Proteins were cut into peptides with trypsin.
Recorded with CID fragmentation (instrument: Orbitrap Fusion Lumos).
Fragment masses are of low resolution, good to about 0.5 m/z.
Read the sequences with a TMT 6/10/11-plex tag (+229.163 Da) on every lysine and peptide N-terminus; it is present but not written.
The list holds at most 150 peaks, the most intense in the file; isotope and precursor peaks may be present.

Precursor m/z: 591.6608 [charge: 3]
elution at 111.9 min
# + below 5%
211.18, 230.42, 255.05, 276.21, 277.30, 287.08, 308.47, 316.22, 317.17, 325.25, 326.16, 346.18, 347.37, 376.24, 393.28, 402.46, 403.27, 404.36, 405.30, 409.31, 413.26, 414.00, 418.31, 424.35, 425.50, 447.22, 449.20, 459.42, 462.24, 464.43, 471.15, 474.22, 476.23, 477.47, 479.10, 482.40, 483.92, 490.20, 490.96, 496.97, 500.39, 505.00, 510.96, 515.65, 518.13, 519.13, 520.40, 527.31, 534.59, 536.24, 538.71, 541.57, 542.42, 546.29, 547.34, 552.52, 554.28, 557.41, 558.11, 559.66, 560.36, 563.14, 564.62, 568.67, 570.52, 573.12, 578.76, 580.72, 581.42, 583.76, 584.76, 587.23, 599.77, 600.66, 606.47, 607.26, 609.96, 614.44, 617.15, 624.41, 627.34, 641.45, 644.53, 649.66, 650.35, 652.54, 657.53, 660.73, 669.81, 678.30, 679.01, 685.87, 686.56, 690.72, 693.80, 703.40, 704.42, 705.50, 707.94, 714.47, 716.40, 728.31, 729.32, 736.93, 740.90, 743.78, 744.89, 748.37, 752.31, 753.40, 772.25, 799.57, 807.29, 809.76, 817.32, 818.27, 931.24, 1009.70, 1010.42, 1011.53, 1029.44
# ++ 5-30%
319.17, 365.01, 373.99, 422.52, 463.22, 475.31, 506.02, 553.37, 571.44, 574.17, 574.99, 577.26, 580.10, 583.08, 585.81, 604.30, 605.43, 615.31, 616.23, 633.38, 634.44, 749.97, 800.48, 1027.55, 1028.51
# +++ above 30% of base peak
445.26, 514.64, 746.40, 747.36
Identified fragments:
| m/z | ion |
|---|---|
| 276.21 | y(2) |
| 376.24 | a(2) |
| 514.64 | y(9)++ |
| 546.29 | b(4) |
| 604.30 | y(5) |
| 614.44 | y(11)++ |
| 615.31 | b(5)-H2O |
| 633.38 | b(5) |
| 703.40 | y(6) |
| 704.42 | y(6) 13C |
| 746.40 | b(6) |
| 1027.55 | y(9) |
Best match: SSAASIPLNVEAQTR 0.99
Formula: C72[13C]4H130N21[15N]O26 | Mass error: -1.4 ppm | Intensity explained: 28% | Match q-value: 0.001 | Precursor neutral mass: 1771.961 Da